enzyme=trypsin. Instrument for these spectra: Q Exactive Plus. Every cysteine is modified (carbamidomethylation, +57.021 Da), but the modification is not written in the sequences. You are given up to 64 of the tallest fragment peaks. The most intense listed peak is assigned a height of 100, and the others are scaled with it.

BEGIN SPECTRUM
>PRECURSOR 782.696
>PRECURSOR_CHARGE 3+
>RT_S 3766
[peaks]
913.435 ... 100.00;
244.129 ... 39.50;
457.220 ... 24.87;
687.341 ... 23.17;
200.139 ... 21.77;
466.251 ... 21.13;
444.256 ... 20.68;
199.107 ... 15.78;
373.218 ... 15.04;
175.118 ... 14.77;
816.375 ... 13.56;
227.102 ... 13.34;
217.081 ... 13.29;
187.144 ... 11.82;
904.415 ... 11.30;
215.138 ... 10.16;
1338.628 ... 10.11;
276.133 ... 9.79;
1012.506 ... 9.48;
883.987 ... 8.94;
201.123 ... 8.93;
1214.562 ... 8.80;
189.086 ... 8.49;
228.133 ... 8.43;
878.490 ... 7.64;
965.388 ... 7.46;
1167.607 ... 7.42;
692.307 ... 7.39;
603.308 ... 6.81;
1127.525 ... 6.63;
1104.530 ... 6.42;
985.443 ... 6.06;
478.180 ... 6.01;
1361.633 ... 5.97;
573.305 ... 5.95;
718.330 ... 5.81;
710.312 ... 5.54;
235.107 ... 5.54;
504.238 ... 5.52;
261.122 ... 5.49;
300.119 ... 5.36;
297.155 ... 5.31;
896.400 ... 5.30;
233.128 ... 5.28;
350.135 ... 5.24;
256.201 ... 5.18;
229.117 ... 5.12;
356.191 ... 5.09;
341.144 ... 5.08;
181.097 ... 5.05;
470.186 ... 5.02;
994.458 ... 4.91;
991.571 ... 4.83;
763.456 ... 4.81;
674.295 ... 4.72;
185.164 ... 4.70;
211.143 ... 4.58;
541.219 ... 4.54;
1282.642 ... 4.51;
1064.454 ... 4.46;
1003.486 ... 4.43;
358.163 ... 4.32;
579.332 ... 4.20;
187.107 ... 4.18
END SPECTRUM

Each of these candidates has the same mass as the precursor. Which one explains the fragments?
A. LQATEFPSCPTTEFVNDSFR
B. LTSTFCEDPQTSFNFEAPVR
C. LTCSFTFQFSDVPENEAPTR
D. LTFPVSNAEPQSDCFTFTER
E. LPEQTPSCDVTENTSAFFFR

C, which is LTCSFTFQFSDVPENEAPTR.

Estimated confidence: near certain
Explained peaks:
175.118,y1
181.097,int PT-H2O
187.144,a2
199.107,int PT
215.138,b2
227.102,int PE
235.107,int SF
276.133,int FQ
341.144,int PEN
350.135,int FSD
356.191,y3-NH3
373.218,y3
444.256,y4
457.220,y8^2+
470.186,int PENE
541.219,int PENEA
687.341,y6
692.307,b6-H2O
710.312,b6
816.375,y7
896.400,y8-NH3
913.435,y8
985.443,b8
1012.506,y9
1127.525,y10
1214.562,y11
1361.633,y12
Apparently also in the isolation window: NISFTVWDVGGQDK [z=2] - b2 228.133, y5 504.238, y6 603.308, y7 718.330, y8 904.415, y9 1003.486, y10 1104.530, y12 1338.628